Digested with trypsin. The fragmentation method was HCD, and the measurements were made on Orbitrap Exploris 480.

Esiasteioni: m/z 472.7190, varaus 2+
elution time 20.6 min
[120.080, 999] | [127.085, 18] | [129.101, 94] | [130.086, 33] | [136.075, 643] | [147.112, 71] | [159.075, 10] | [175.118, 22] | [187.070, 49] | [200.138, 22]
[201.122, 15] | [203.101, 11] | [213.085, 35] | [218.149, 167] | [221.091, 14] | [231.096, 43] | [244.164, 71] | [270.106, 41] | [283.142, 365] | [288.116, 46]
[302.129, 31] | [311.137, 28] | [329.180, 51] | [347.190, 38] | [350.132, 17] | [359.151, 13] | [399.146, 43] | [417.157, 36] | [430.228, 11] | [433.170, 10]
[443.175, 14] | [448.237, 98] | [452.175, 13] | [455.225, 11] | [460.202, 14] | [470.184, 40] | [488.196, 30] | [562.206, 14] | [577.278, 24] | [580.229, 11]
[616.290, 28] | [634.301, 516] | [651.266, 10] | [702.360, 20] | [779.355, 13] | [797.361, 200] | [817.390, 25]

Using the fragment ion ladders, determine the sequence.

The precursor, m/z 472.7190 with charge state 2+, has neutral mass 943.423 Da.

y series, reading in from the C-terminus, initial value water plus a proton (19.018):
y1 147.112: +128.094 = K
y2 218.149: +71.037 = A
y3 347.190: +129.041 = E
y4 448.237: +101.047 = T
y5 577.278: +129.041 = E
y6 634.301: +57.023 = G
y7 797.361: +163.060 = Y
Delta (MH+ - last y): 147.07 = F

The sequence assigned to this spectrum is FYGETEAK, and its computed mass is 943.429 Da.

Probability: 99%
Assigned peaks: y1 (147.112), y2 (218.149), y3 (347.190), y4 (448.237), y5 (577.278), y6 (634.301), y7 (797.361), b2 (311.137), y1-H2O (129.101), y1-NH3 (130.086), y2-H2O (200.138), y2-NH3 (201.122), y3-H2O (329.180), y4-H2O (430.228), y6-H2O (616.290), y7-H2O (779.355), a2 (283.142), internal GE-CO (159.075), internal GE (187.070), internal ET-CO (203.101), internal ET-H2O (213.085), internal YG (221.091), internal ET (231.096), internal GET-H2O (270.106), internal GET (288.116), internal YGE (350.132), internal GETE (417.157), imm. F (120.080), imm. Y (136.075)